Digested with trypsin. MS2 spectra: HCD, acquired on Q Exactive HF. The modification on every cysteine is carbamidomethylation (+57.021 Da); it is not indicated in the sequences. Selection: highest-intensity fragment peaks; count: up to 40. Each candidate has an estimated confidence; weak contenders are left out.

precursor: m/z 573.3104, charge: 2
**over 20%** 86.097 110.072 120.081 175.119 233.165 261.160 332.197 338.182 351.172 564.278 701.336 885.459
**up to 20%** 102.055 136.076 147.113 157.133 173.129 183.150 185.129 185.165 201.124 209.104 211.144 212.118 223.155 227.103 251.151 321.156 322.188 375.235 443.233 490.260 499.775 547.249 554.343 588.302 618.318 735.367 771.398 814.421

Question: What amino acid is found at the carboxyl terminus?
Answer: Arginine, R.

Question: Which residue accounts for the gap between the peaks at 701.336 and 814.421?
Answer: The two peaks differ by 113.085; this matches leucine or isoleucine (L/I), residue mass 113.084.

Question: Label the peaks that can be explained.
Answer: [(564.278, "y4+"), (120.081, "Imm-F"), (261.160, "b2+"), (233.165, "a2+"), (86.097, "Imm-L/I"), (110.072, "Imm-H"), (701.336, "y5+"), (338.182, "y2+"), (885.459, "y7+"), (332.197, "b3+"), (351.172, "y5++"), (175.119, "y1+"), (814.421, "y6+"), (322.188, "internal ALH"), (251.151, "internal LH"), (136.076, "Imm-Y"), (547.249, "y4-NH3+"), (102.055, "Imm-E"), (443.233, "y7++"), (499.775, "y8++"), (185.129, "internal LA"), (321.156, "y2-NH3+"), (157.133, "internal LA-CO"), (223.155, "internal LH-CO"), (227.103, "internal PE")]

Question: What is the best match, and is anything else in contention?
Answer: FLALHPEYR - 99%

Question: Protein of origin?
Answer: Retinoid-inducible serine carboxypeptidase (CELE_Y32F6A.5, G5EDP0, Caenorhabditis elegans), residues 140 to 148.

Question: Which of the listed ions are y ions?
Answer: y1, y2, y4, y5, y6, y7 and y8.

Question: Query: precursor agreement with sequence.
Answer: The theoretical value, m/z 573.3087, yields a relative error of +2.9 ppm.

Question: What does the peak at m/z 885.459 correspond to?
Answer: The ion observed at m/z 885.459 is y7+. It represents the last 7 residues (ALHPEYR), charge 1+.